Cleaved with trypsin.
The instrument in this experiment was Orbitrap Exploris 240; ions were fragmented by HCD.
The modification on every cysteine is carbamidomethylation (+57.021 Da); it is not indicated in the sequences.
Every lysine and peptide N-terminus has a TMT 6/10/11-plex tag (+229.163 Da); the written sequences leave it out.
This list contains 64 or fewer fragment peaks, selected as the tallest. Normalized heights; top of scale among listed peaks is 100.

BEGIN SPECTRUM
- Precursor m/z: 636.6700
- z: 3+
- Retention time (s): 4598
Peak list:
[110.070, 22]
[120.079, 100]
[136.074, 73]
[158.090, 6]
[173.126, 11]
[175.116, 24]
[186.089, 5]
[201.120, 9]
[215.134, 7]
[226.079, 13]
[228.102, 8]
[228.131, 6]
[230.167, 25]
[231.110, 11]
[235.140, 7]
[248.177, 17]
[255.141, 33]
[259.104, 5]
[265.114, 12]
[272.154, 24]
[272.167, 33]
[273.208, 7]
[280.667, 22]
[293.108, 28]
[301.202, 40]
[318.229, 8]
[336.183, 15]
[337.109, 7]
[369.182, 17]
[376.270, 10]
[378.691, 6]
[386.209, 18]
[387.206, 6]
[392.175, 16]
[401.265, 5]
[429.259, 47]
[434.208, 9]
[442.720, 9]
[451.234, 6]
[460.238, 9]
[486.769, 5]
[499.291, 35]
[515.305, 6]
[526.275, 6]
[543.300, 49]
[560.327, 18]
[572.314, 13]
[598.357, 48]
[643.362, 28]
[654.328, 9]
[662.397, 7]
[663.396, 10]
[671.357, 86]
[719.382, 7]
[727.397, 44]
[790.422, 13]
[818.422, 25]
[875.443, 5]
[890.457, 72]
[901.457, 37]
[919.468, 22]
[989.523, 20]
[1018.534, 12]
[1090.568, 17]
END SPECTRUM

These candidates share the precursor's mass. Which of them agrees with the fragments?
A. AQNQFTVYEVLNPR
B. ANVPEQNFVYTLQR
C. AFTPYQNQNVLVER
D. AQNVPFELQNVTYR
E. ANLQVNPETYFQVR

Answer: A (AQNQFTVYEVLNPR).

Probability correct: 0.99
Explained peaks:
* 120.079 = Imm-F
* 136.074 = Imm-Y
* 158.090 = y(1)-NH3
* 173.126 = int(TV-CO)
* 175.116 = y(1)
* 201.120 = int(TV)
* 228.131 = int(LN)
* 230.167 = cleaved tag
* 255.141 = y(2)-NH3
* 265.114 = int(YE-CO)
* 272.167 = y(2)
* 273.208 = a(1)
* 293.108 = int(YE)
* 301.202 = b(1)
* 369.182 = y(3)-NH3
* 386.209 = y(3)
* 392.175 = int(VYE)
* 401.265 = a(2)
* 429.259 = b(2)
* 499.291 = y(4)
* 515.305 = a(3)
* 526.275 = b(3)-NH3
* 543.300 = b(3)
* 598.357 = y(5)
* 643.362 = a(4)
* 654.328 = b(4)-NH3
* 671.357 = b(4)
* 727.397 = y(6)
* 818.422 = b(5)
* 890.457 = y(7)
* 901.457 = b(6)-H2O
* 919.468 = b(6)
* 989.523 = y(8)
* 1018.534 = b(7)
* 1090.568 = y(9)